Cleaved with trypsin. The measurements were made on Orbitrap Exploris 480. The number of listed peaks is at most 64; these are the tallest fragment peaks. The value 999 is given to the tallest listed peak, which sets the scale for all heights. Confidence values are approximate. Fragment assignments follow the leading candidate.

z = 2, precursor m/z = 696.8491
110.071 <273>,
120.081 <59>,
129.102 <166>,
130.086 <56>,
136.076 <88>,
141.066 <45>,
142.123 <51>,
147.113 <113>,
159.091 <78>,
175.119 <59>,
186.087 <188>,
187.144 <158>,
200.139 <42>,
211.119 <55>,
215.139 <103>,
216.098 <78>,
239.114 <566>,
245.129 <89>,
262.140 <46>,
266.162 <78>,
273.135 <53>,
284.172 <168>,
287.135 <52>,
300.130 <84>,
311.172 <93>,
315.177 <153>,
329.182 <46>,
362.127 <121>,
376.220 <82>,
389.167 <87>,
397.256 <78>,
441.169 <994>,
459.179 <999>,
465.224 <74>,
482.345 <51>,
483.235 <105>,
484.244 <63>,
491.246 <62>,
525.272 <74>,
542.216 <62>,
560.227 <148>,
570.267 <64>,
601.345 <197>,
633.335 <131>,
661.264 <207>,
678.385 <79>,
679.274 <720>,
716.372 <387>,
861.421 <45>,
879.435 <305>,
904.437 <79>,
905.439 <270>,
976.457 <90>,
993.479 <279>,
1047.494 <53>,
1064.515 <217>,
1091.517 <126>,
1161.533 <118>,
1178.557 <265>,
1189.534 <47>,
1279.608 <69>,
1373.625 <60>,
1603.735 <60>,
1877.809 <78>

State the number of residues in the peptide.
12 amino acid residues.

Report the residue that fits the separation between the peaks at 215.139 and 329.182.
The match is asparagine (N): gap 114.043, residue mass 114.043.

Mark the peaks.
147.11	y1 +K
284.17	y2 +H
397.26	y3 +L
601.35	y5 +GF
716.37	y6 +N(deam)
879.44	y7 +Y
993.48	y8 +N
1064.52	y9 +A
1178.56	y10 +N
1279.61	y11 +T
215.14	b2 +IT
329.18	b3 +N
129.10	y1-H2O
130.09	y1-NH3
266.16	y2-H2O
976.46	y8-NH3
1047.49	y9-NH3
1161.53	y10-NH3
311.17	b3-H2O
1091.52	b10-H2O
187.14	a2
287.14	int(TNA)
300.13	int(NAN)
110.07	Imm-H
120.08	Imm-F
136.08	Imm-Y

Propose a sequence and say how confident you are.
ITNANYN(deam)GFLHK [99%]

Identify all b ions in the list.
b2 and b3.

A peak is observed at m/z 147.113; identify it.
m/z 147.113 is due to y1, that is, the last residue (K), charge 1+.